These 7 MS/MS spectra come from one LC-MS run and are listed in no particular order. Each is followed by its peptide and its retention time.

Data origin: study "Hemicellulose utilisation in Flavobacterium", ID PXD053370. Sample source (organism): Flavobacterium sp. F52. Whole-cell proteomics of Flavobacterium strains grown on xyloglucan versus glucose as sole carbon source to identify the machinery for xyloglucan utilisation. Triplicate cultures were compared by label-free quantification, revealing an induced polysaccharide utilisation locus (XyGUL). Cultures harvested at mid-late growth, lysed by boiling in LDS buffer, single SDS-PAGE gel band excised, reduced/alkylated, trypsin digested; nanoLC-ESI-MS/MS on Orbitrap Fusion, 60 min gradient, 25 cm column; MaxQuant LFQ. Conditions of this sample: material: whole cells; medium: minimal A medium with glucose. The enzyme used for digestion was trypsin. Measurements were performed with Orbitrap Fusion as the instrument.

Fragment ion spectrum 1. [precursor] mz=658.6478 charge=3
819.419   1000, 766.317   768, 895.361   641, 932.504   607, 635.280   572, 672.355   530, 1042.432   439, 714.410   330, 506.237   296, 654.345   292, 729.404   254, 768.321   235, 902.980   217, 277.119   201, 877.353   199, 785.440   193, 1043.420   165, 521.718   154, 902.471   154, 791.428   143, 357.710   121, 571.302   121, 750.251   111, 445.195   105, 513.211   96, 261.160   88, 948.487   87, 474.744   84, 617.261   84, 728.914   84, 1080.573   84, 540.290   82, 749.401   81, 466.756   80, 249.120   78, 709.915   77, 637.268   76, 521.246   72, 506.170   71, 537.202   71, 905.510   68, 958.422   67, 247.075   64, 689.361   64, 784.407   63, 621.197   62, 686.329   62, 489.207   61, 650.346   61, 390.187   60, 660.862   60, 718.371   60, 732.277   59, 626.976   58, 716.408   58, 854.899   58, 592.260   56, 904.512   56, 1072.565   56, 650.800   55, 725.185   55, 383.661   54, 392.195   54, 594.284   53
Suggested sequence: KVDLDTFLFEMENMNK, almost certain
Annotated peaks: b7 (819.42); y6 (766.32); y7 (895.36); b8 (932.50); y5 (635.28); b6 (672.36); y8 (1042.43); y4 (506.24); b6-H2O (654.35); int FE (277.12); y7-H2O (877.35); y8++ (521.72); a7 (791.43); b5 (571.30); y8-NH3++ (513.21); int FL (261.16); y5-H2O (617.26); b9++ (540.29); b8++ (466.76); int TF (249.12); int MENM (506.17); int FEME (537.20); y4-NH3 (489.21); a8 (904.51); y6++ (383.66); y3 (392.20)
RT: 43.9 min

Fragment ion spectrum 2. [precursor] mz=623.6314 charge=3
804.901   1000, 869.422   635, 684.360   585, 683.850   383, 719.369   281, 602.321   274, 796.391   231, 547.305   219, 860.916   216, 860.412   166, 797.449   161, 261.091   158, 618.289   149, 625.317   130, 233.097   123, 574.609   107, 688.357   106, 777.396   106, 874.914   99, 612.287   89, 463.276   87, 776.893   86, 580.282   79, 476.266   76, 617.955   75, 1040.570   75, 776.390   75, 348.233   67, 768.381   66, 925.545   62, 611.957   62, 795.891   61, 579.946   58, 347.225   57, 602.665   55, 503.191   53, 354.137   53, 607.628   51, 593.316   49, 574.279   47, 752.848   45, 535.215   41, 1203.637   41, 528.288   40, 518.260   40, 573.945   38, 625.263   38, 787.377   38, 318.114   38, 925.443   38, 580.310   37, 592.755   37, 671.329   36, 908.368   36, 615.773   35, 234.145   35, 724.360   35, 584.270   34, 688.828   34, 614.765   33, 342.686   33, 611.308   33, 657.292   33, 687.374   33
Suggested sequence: MEGNAYYDKIHAELSK, almost certain
Annotated peaks: y14++ (804.90); y15++ (869.42); y6 (684.36); y11++ (683.85); y12++ (719.37); y10++ (602.32); y14-NH3++ (796.39); y5 (547.31); y15-NH3++ (860.92); y15-H2O++ (860.41); y7 (797.45); b2 (261.09); prec-NH3+++ 13C (618.29); a2 (233.10); y13++ 13C2 (777.40); y8++ (463.28); y13++ 13C (776.89); y4 (476.27); prec-NH3+++ (617.96); y9 (1040.57); y13++ (776.39); y8 (925.55); y14-H2O++ (795.89); y3 (347.23); b5 (503.19); y10-H2O++ (593.32); y10 (1203.64); b3 (318.11); y2 (234.15); y6++ (342.69)
RT: 28.1 min

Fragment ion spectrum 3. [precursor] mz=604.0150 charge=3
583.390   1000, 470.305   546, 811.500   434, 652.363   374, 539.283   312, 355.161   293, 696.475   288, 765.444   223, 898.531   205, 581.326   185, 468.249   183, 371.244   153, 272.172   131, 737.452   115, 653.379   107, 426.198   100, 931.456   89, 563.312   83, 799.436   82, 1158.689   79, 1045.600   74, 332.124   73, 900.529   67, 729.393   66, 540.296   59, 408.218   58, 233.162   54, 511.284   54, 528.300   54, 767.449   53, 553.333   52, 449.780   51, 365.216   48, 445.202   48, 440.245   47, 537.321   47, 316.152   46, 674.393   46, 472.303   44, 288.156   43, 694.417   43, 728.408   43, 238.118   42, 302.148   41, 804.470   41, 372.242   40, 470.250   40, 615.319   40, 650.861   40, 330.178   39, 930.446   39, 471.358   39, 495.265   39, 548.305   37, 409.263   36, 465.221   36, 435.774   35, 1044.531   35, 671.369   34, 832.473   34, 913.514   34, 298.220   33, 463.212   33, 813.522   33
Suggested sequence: IAPDAAILFSDILVVPR, highly likely
Annotated peaks: y5 (583.39); y4 (470.31); y7 (811.50); b7 (652.36); b6 (539.28); int APDA (355.16); y6 (696.48); b8 (765.44); y8 (898.53); int PDAAIL (581.33); b5 (468.25); y3 (371.24); y2 (272.17); a8 (737.45); y10 (1158.69); y9 (1045.60); a6 (511.28); y8++ (449.78); int SDI (316.15); y15-H2O++ (804.47)
RT: 46.4 min

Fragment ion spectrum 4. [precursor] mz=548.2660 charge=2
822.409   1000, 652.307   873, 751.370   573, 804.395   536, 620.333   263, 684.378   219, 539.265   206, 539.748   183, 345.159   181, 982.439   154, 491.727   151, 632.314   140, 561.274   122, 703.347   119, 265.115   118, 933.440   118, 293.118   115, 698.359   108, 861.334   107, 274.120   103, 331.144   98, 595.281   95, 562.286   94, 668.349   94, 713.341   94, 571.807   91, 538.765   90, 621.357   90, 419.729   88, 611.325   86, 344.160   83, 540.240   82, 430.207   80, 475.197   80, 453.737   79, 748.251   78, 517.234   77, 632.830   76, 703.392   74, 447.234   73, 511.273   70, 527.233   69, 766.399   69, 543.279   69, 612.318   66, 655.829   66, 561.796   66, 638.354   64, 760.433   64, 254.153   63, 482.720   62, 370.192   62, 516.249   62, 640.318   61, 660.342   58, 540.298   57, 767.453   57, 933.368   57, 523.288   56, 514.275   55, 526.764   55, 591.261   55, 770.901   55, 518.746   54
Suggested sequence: IC(+57.02)AVGTTSMR, almost certain
Annotated peaks: y8 (822.41); y6 (652.31); y7 (751.37); y8-H2O (804.40); prec-H2O++ (539.27); prec-NH3++ (539.75); b3 (345.16); y9 (982.44); y9++ (491.73); b7 (703.35); b2 (274.12); int C(+57.02)AV (331.14); y5 (595.28); y9-H2O++ (482.72)
RT: 17.1 min

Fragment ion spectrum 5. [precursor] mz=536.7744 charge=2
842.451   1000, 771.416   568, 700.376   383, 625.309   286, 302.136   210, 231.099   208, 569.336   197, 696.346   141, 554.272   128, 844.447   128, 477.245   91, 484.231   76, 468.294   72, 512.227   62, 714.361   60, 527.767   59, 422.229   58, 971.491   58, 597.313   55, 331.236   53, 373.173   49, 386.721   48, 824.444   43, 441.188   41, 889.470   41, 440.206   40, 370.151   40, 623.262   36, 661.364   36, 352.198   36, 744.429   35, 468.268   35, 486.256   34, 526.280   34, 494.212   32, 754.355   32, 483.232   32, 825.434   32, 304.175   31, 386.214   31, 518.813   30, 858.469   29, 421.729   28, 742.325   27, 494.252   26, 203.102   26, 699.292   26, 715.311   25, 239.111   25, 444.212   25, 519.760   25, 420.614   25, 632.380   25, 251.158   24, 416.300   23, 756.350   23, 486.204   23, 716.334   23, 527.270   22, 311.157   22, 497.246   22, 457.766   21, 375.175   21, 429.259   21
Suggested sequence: TEAAMTHLAK, almost certain
Annotated peaks: y8 (842.45); y7 (771.42); y6 (700.38); b3 (302.14); b2 (231.10); y5 (569.34); y9-H2O++ (477.25); y4 (468.29); prec-H2O++ (527.77); y9 (971.49); y3 (331.24); b4 (373.17); y8-H2O (824.44); int THL (352.20); y9++ (486.26); y8-NH3 (825.43); y7++ (386.21); y8++ (421.73); b7 (742.33); a2 (203.10); b5-H2O (486.20)
RT: 13.9 min

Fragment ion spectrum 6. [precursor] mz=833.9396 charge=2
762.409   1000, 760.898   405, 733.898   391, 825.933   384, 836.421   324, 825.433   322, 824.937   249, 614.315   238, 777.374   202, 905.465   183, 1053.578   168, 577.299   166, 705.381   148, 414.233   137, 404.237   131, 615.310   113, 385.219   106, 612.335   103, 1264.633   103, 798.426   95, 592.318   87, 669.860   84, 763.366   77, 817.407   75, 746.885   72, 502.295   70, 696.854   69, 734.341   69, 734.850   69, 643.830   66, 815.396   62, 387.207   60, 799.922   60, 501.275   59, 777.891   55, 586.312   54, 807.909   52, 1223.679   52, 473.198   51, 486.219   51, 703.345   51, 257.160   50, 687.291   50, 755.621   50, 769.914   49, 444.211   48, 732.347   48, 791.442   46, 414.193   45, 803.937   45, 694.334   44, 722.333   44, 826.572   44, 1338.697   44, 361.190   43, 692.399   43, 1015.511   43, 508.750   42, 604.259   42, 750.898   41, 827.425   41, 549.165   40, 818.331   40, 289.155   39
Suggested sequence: AEKDGLYKPYVQQK, almost certain
Annotated peaks: y6 (762.41); b13++ (760.90); y12++ (733.90); prec-NH3++ 13C (825.93); prec-NH3++ (825.43); prec-H2O++ (824.94); b6 (614.32); b7 (777.37); b8 (905.47); y8 (1053.58); int KDGL (414.23); y3-H2O (385.22); y10++ (612.34); b11 (1264.63); y13++ (798.43); y11++ (669.86); y4 (502.30); b12++ (696.85); a6 (586.31); y10 (1223.68); y2-H2O (257.16); b4 (444.21); y11 (1338.70)
RT: 16.0 min

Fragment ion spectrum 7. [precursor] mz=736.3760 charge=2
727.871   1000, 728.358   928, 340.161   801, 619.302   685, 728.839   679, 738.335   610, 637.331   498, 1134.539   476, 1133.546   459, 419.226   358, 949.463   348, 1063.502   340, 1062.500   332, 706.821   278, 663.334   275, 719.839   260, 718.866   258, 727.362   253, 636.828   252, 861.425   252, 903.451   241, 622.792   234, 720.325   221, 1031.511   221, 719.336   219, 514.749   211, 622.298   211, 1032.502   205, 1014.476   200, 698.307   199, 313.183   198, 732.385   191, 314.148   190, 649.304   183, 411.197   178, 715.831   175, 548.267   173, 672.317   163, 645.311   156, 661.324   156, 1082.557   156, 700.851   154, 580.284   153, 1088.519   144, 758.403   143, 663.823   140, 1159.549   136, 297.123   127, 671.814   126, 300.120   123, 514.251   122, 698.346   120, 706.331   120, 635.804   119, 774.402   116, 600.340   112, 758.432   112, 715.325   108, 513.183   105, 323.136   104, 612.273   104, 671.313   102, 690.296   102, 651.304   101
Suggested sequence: AQIQQEIRDNEK, almost certain
Annotated peaks: prec-NH3++ (727.87); b11++ (663.33); prec-H2O++ (727.36); y10++ (636.83); y7 (903.45); y8 (1031.51); y8-NH3 (1014.48); b3 (313.18); y5 (661.32); b9 (1082.56); y11++ (700.85); y9++ (580.28); y9 (1159.55); b6 (698.35); y6 (774.40)
RT: 15.3 min